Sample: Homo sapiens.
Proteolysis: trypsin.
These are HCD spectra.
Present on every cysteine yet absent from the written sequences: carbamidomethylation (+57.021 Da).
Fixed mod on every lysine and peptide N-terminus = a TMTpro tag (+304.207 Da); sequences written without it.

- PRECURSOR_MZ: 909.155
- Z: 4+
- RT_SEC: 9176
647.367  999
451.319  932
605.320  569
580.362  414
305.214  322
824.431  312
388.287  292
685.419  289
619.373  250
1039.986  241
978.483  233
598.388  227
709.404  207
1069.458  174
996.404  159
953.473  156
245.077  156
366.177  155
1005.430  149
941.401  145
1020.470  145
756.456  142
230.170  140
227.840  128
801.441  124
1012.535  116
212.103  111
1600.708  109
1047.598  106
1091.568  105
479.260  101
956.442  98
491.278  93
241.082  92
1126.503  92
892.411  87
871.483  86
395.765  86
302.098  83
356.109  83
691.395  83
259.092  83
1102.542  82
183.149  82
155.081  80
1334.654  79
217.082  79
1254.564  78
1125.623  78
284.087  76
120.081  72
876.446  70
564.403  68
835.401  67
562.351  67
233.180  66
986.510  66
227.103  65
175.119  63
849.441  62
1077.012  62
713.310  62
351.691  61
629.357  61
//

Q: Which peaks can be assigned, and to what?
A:
y1 +K	451.319
y2 +E	580.362
y3 +E	709.404
y4 +D	824.431
y5 +E	953.473
y8 +GDE	1254.564
b2 +GE	491.278
b3 +N	605.320
b5 +PF	849.441
b6 +E	978.483
b7 +I	1091.568
b9 +QD	1334.654
b13++	941.401
b14++ +Q	1005.430
b15++ +Q	1069.458
y2-H2O	562.351
y3-H2O	691.395
b13-H3PO4++	892.411
b14-H3PO4++	956.442
b15-H3PO4++	1020.470
b16-H3PO4++	1077.012
NP internal	212.103
DE-CO internal	217.082
EE-H2O internal	241.082
DE internal	245.077
EE internal	259.092
EGD-H2O internal	284.087
EGD internal	302.098
imm. F	120.081
tag ion	305.214

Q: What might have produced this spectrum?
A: GENPFEIQDHS(ph)QDQQIEGDEEDEEK [0.99]

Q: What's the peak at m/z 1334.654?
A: The ion at m/z 1334.654 is b9, corresponding to the first 9 residues (GENPFEIQD), charge 1+.

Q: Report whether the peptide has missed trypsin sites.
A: None were missed.

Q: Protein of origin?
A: DBIRD complex subunit ZNF326 (ZNF326, Q5BKZ1), residues 468 to 492.